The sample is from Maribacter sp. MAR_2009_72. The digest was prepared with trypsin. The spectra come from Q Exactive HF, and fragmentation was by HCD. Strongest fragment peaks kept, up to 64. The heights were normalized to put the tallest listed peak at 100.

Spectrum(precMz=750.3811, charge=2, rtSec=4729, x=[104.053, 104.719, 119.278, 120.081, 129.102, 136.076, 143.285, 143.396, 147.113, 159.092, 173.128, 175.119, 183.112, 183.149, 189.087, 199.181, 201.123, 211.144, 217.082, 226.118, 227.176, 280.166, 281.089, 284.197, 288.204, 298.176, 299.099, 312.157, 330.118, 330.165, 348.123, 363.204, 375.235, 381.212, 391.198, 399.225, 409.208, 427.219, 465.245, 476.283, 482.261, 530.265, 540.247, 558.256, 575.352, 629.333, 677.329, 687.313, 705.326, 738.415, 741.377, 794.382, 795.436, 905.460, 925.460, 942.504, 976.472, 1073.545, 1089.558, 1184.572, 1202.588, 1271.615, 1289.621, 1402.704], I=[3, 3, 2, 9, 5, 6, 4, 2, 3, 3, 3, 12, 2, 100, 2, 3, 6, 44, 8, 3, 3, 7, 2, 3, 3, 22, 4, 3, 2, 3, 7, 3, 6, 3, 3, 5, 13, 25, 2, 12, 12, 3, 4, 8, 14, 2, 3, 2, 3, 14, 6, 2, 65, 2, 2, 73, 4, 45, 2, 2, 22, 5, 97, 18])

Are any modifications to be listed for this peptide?
No modifications to list.

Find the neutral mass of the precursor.
1498.748 Da, i.e. (m/z − 1.00728) × 2.

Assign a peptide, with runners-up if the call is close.
PLSEMFGYVTSLR 99%

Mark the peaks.
imm M (104.05), imm F (120.08), imm Y (136.08), internal LS-CO (173.13), y1 (175.12), internal LS-H2O (183.11), a2 (183.15), internal TS (189.09), internal LS (201.12), b2 (211.14), internal SE (217.08), b3-H2O (280.17), y2 (288.20), b3 (298.18), internal LSE-H2O (312.16), internal LSE (330.17), internal SEM (348.12), y3 (375.24), a4 (399.23), b4-H2O (409.21), b4 (427.22), y4 (476.28), a5 (530.27), b5-H2O (540.25), b5 (558.26), y5 (575.35), a6 (677.33), b6-H2O (687.31), b6 (705.33), y6 (738.42), p-H2O^2 (741.38), y7 (795.44), y8 (942.50), y9 (1073.55), y10-H2O (1184.57), y10 (1202.59), y11-H2O (1271.62), y11 (1289.62), y12 (1402.70)